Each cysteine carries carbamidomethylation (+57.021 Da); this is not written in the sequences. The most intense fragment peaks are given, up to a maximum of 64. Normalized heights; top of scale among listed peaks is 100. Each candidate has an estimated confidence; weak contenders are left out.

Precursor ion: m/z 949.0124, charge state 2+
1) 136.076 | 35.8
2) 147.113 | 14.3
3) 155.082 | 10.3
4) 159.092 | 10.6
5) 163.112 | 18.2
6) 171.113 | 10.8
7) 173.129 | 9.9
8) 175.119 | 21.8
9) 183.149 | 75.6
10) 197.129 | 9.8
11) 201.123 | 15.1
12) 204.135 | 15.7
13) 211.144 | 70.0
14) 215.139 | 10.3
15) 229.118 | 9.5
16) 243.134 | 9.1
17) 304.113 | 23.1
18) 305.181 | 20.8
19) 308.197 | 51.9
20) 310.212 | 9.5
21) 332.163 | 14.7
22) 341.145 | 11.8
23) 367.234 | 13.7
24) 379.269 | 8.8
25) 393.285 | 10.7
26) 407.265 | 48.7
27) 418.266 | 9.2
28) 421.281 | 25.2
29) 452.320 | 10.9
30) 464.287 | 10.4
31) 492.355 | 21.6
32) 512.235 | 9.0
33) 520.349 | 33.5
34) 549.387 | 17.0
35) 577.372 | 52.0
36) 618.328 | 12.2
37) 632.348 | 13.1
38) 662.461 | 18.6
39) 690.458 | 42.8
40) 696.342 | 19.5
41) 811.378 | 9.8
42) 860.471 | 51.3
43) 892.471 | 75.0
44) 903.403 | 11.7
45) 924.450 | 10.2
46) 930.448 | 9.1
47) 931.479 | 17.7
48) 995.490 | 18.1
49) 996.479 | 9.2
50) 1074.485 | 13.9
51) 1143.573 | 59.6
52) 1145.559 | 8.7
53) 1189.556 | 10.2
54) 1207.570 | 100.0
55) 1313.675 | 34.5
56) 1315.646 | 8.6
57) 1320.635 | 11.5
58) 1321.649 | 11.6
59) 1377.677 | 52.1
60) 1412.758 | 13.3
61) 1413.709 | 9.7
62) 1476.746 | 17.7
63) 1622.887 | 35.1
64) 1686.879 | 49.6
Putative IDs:
* LPPLVGLPDALDMM(+15.99)LTGK [toss-up, 50%]
* LPPLVGLPDALDM(+15.99)MLTGK [toss-up, 45%]
Positional isomers that this scan does not fully resolve.
Observed mass: 1896.010 Da
Labelled peaks for the leading candidate:
| m/z | ion |
|---|---|
| 147.113 | y1+ |
| 204.135 | y2+ |
| 305.181 | y3+ |
| 418.266 | y4+ |
| 696.342 | y6+ |
| 924.450 | y8+ |
| 995.490 | y9+ |
| 1207.570 | y11+ |
| 1377.677 | y13+ |
| 1476.746 | y14+ |
| 1686.879 | y16+ |
| 892.471 | y17++ |
| 211.144 | b2+ |
| 308.197 | b3+ |
| 421.281 | b4+ |
| 520.349 | b5+ |
| 577.372 | b6+ |
| 690.458 | b7+ |
| 632.348 | y6-CH4SO+ |
| 1143.573 | y11-CH4SO+ |
| 1189.556 | y11-H2O+ |
| 1313.675 | y13-CH4SO+ |
| 1622.887 | y16-CH4SO+ |
| 860.471 | y17-CH4SO++ |
| 183.149 | a2+ |
| 393.285 | a4+ |
| 492.355 | a5+ |
| 662.461 | a7+ |
| 171.113 | internal GL |
| 197.129 | internal LT-H2O |
| 201.123 | internal LD-CO |
| 215.139 | internal LT |
| 229.118 | internal LD |
| 310.212 | internal PLV |
| 367.234 | internal PLVG |
| 407.265 | internal PPLV |
| 464.287 | internal PPLVG |
| 512.235 | internal PDALD |

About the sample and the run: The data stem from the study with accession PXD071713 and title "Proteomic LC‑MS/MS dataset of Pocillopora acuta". In terms of species, the sample is from Pocillopora acuta. The sample was digested using trypsin. Spectra were acquired by HCD fragmentation; the instrument was Q Exactive HF.